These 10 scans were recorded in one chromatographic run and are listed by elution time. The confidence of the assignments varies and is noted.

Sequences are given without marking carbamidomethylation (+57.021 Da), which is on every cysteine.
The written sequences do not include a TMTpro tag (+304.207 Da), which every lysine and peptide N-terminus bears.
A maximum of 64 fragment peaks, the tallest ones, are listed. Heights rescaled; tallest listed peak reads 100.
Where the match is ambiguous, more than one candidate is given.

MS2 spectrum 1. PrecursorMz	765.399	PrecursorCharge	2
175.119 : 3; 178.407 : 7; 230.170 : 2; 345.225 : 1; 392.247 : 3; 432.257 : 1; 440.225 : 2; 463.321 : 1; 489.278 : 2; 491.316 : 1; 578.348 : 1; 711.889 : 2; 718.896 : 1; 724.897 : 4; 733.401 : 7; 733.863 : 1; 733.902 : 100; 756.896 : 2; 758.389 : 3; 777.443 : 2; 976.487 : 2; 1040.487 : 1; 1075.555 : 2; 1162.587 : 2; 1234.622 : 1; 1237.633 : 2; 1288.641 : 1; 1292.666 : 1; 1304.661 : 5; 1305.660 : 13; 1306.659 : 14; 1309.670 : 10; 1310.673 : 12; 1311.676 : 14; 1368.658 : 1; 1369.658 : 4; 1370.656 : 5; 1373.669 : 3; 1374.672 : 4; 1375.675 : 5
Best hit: SVSAQSSM(+15.99)SGIR (90%)
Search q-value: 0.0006
Residues the ladder does not order: A4-Q5, S6-M8, G10-I11
Ions assigned:
175.12  y1
345.23  y3
432.26  y4
392.25  b1
491.32  b2
578.35  b3
777.44  b5
463.32  a2
733.40  precursor-CH4SO++

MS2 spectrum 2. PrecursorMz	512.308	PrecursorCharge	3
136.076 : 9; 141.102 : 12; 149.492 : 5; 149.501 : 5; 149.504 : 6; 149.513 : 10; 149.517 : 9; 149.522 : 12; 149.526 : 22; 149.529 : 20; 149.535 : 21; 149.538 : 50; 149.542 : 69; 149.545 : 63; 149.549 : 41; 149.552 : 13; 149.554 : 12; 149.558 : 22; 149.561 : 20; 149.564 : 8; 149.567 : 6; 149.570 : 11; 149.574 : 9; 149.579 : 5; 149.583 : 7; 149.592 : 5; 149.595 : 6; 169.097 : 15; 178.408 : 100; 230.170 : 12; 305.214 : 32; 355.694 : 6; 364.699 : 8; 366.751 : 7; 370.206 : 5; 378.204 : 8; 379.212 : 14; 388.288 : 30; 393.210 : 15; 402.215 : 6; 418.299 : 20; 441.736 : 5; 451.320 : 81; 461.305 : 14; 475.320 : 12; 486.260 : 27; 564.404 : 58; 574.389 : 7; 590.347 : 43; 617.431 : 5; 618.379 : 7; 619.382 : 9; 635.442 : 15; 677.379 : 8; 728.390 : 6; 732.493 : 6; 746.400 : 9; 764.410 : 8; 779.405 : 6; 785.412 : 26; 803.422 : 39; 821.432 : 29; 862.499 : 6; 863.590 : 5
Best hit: LGDSS(-18.01)GPALK (85%); LGDS(-18.01)SGPALK (5%)
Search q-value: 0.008
Residues the ladder does not order: none
Ions assigned for the leading candidate:
451.32  y1
564.40  y2
635.44  y3
732.49  y4
366.75  y4++
418.30  b1
475.32  b2
590.35  b3
677.38  b4
746.40  b5
803.42  b6
617.43  y3-H2O
728.39  b5-H2O
785.41  b6-H2O
305.21  whole tag

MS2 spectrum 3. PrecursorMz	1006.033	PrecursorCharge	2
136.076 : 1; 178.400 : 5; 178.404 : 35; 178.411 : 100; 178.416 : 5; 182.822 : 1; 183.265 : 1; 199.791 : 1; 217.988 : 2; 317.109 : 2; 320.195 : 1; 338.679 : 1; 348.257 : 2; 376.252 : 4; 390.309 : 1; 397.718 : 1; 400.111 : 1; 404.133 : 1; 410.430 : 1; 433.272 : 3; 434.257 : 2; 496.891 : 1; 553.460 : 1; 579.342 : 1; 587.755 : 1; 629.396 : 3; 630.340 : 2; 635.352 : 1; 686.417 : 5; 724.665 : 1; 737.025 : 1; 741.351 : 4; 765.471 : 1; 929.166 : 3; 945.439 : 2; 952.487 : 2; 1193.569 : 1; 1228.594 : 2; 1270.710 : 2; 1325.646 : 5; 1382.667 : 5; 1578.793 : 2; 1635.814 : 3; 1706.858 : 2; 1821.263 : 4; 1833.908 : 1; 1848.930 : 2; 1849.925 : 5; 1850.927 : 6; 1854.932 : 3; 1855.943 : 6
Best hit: AGPVGPP(+15.99)GLGFP(+15.99)GPP(+15.99)GER (35%)
Ions assigned:
741.35  y7
945.44  y9
1228.59  y12
1325.65  y13
1382.67  y14
1578.79  y16
1635.81  y17
376.25  b1
433.27  b2
629.40  b4
686.42  b5
1270.71  b11
348.26  a1

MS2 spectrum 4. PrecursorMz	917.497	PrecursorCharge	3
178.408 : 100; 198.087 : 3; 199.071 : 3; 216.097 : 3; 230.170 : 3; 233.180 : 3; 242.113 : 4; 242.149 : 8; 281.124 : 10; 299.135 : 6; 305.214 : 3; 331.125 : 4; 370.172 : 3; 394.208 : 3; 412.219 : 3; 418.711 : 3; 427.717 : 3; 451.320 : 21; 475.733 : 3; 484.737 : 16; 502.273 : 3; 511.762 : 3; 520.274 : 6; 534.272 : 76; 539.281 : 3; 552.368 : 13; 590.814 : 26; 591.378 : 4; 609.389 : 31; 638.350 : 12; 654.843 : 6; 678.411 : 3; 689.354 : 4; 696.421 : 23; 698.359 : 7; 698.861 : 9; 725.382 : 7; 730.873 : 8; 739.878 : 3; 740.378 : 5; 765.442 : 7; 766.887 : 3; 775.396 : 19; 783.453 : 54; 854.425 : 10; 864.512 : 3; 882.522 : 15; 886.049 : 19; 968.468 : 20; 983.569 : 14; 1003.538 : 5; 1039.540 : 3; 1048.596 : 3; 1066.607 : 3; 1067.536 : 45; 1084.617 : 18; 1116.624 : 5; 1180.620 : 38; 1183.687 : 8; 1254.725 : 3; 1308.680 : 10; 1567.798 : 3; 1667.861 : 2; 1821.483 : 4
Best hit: SM(+15.99)VSENVIQSTAVTTVSSGTK (99%)
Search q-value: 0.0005
Residues the ladder does not order: S1-M2, S10-T11
Ions assigned:
451.32  y1
552.37  y2
609.39  y3
696.42  y4
783.45  y5
882.52  y6
983.57  y7
1084.62  y8
1183.69  y9
1254.73  y10
539.28  b2
638.35  b3
725.38  b4
854.43  b5
968.47  b6
1067.54  b7
1180.62  b8
1308.68  b9
1567.80  b12
591.38  y3-H2O
678.41  y4-H2O
765.44  y5-H2O
864.51  y6-H2O
1066.61  y8-H2O
1003.54  b7-CH4SO
1116.62  b8-CH4SO
1039.54  a7
198.09  int QS-H2O
216.10  int QS
242.15  int IQ
331.13  int SEN
305.21  whole tag

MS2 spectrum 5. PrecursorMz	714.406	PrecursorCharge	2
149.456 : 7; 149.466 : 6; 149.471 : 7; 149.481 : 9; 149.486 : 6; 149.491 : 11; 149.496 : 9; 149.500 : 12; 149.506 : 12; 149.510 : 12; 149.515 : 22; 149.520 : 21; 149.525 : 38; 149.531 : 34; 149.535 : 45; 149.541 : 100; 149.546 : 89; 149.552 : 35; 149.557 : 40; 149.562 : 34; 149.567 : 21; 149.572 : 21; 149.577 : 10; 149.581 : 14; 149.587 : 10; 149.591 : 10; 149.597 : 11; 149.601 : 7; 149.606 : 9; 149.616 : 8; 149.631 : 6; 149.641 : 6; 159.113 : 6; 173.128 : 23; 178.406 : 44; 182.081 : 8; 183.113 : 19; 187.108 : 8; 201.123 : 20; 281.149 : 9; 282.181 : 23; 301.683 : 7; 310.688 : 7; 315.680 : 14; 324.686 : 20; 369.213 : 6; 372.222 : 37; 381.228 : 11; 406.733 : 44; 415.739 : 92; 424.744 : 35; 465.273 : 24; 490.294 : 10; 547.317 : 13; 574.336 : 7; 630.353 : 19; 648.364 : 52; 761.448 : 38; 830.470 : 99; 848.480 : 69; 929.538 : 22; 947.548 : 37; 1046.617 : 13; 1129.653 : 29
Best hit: GQGTLSVVTVY (99%)
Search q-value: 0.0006
Residues the ladder does not order: G1-Q2
Ions assigned:
182.08  y1
281.15  y2
490.29  b2
547.32  b3
648.36  b4
761.45  b5
848.48  b6
947.55  b7
1046.62  b8
630.35  b4-H2O
830.47  b6-H2O
929.54  b7-H2O
1129.65  b9-H2O

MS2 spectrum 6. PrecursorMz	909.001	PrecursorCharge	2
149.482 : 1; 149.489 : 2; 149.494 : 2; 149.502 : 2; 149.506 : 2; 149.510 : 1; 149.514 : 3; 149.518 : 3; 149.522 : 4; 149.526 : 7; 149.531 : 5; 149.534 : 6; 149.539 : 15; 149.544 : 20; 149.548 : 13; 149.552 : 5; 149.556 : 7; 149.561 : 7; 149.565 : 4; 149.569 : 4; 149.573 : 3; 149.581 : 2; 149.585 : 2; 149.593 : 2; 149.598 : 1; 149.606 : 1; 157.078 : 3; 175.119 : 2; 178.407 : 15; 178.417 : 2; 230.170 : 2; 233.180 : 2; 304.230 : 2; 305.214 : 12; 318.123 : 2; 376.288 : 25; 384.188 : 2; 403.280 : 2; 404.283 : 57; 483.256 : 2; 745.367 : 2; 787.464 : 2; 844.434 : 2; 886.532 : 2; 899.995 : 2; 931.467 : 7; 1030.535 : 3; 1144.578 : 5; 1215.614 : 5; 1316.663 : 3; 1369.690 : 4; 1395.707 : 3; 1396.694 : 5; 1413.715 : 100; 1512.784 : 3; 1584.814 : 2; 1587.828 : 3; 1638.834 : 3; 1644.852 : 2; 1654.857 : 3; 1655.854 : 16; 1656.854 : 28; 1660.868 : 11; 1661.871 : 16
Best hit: VPTANVSVVD(-18.01)LTCR (50%); VPTANVSVVDLT(-18.01)CR (40%)
Ions assigned for the leading candidate:
175.12  y1
745.37  y6
844.43  y7
931.47  y8
1030.54  y9
1144.58  y10
1215.61  y11
1316.66  y12
1413.72  y13
404.28  b1
787.46  b5
886.53  b6
318.12  y2-NH3
1395.71  y13-H2O
1396.69  y13-NH3
376.29  a1
900.00  precursor-H2O++
384.19  int PTAN
483.26  int PTANV
305.21  whole tag

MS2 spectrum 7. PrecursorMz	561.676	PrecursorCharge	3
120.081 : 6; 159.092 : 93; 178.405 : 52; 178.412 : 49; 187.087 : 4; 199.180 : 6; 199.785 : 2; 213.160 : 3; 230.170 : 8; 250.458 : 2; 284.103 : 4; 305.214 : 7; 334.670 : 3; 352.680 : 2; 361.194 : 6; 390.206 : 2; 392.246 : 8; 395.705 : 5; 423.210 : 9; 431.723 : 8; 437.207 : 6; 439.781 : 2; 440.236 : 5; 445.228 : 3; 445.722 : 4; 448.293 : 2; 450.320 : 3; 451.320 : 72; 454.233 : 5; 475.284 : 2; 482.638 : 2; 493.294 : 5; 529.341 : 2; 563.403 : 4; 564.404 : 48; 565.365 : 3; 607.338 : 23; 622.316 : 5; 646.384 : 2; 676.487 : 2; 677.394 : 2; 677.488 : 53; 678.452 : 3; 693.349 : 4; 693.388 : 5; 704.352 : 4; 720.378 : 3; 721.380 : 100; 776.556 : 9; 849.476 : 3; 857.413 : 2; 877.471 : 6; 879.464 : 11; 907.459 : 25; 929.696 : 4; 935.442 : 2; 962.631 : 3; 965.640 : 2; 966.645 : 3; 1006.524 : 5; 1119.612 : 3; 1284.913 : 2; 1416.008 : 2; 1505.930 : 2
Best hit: STNNWVLIK (99%)
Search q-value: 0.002
Residues the ladder does not order: none
Ions assigned:
451.32  y1
564.40  y2
677.49  y3
776.56  y4
962.63  y5
646.38  y8++
392.25  b1
493.29  b2
607.34  b3
721.38  b4
907.46  b5
1006.52  b6
1119.61  b7
475.28  b2-H2O
704.35  b4-NH3
693.39  a4
879.46  a5
213.16  int VL
159.09  immonium W
305.21  whole tag

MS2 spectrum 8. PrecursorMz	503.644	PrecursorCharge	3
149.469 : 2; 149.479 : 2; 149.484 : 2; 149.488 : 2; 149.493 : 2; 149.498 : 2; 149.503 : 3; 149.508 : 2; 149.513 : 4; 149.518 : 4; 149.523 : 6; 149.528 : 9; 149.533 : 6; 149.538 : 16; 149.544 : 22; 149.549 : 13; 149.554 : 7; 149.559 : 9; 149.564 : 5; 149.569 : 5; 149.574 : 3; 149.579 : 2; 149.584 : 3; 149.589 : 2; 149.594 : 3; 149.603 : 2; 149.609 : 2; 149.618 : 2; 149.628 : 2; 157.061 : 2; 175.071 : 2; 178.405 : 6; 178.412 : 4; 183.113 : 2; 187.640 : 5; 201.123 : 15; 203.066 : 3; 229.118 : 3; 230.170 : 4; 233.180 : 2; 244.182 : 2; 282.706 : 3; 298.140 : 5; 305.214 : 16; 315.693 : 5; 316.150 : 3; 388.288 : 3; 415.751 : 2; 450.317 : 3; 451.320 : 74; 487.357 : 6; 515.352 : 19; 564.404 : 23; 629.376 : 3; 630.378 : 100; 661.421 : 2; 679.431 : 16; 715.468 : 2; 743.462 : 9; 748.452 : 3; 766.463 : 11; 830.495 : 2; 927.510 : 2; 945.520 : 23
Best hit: PIDLSDLK (99%)
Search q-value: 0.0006
Residues the ladder does not order: P1-I2
Ions assigned:
451.32  y1
564.40  y2
282.71  y2++
679.43  y3
766.46  y4
515.35  b2
630.38  b3
743.46  b4
830.50  b5
945.52  b6
661.42  y3-H2O
748.45  y4-H2O
927.51  b6-H2O
487.36  a2
715.47  a4
175.07  int SD-CO
183.11  int LS-H2O
201.12  int LS
203.07  int SD
229.12  int ID
298.14  int DLS-H2O
316.15  int DLS
305.21  whole tag

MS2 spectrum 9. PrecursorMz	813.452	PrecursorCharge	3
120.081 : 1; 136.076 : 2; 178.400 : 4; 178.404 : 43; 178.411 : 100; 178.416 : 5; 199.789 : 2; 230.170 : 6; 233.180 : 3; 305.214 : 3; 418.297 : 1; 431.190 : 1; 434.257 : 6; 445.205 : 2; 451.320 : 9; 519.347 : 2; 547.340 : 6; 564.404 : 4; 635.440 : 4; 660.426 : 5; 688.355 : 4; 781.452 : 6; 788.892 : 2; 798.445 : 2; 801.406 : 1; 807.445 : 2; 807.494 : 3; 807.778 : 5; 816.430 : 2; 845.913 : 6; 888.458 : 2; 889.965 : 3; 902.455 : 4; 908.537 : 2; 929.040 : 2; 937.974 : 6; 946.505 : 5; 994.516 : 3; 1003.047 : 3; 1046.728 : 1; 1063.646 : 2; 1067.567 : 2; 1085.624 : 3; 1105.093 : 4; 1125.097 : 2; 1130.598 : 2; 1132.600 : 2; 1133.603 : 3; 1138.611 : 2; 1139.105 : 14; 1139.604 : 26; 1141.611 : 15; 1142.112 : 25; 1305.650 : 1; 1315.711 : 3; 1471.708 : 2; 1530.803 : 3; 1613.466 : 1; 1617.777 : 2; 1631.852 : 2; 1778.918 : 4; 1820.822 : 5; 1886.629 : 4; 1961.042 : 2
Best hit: EIIFTSGATESNNIAIK with a sodium ion in place of a proton (+21.982 Da); the site is not settled (90%)
Ions assigned:
451.32  y1
564.40  y2
635.44  y3
1063.65  y7
1315.71  y9
1530.80  y12
1631.85  y13
816.43  y13++
1778.92  y14
889.97  y14++
946.51  y15++
1003.05  y16++
434.26  b1
547.34  b2
660.43  b3
807.49  b4
908.54  b5
519.35  a2
807.45  precursor-H2O+++
807.78  precursor-NH3+++
120.08  immonium F
305.21  whole tag

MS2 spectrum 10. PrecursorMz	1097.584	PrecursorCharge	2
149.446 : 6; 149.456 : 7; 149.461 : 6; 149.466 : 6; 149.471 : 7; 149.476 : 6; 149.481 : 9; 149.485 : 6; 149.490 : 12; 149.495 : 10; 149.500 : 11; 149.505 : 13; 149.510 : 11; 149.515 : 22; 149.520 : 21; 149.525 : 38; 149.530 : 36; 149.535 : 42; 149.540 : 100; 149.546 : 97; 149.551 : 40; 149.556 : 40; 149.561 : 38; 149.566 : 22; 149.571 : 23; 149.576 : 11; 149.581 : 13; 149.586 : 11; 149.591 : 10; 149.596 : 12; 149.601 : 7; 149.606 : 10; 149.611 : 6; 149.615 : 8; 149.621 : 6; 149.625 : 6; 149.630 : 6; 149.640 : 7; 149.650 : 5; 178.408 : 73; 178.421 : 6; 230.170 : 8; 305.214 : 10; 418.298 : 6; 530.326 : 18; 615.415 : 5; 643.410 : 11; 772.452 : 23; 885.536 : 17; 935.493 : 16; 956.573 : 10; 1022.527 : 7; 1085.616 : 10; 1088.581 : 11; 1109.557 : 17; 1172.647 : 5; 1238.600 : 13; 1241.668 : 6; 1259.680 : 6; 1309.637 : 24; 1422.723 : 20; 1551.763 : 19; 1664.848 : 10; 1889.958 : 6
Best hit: PQLELAESSPAASFLSSR (90%)
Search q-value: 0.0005
Residues the ladder does not order: P1-Q2, P10-R18
Ions assigned:
935.49  y9
1022.53  y10
1109.56  y11
1238.60  y12
1309.64  y13
1422.72  y14
1551.76  y15
1664.85  y16
530.33  b2
643.41  b3
772.45  b4
885.54  b5
956.57  b6
1085.62  b7
1172.65  b8
1259.68  b9
1241.67  b9-H2O
615.42  a3
1088.58  precursor-H2O++
305.21  whole tag

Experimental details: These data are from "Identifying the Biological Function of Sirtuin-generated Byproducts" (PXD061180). The biological material was derived from Homo sapiens. For digestion, trypsin was used. The instrument was Orbitrap Fusion Lumos, and the fragmentation method was HCD.